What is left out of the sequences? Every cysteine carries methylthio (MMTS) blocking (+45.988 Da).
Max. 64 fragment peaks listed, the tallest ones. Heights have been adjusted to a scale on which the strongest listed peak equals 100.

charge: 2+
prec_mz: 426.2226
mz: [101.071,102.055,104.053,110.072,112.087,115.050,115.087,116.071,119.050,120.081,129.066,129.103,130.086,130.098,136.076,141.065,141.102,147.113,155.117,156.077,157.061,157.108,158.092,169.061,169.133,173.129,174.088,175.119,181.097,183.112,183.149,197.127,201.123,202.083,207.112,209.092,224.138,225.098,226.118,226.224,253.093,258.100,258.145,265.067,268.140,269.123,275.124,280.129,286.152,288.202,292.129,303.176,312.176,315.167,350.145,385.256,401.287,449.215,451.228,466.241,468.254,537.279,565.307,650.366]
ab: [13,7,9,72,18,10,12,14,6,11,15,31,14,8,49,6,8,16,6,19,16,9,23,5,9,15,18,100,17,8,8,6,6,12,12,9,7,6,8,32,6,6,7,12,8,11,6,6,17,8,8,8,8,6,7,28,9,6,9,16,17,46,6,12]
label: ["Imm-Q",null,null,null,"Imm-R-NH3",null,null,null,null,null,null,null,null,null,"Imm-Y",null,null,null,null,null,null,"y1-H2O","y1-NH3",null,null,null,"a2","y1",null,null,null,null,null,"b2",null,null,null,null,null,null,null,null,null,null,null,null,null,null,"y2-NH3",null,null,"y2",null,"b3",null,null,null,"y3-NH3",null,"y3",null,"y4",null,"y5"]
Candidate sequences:
1. NSLAYQR (prob. 0.98)
Mods: none
Chemical formula: C36H58N12O12
Matched intensity: 37%
Bond coverage: 5 of 6
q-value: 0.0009
Protein's organism: Homo sapiens
Neutral mass: 850.431 Da
Order not shown by the fragments: N1-S2

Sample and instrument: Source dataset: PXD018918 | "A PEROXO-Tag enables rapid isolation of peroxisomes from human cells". Taxon: Homo sapiens. Conditions of this sample: strain: HEK293T; material: whole-cell lysate; extract: none (whole-cell digest); pool: Control-PEROXO and HA-PEROXO cells combined, high pH fractionated. Peptides were generated by digestion with trypsin. Instrument: Q Exactive HF-X.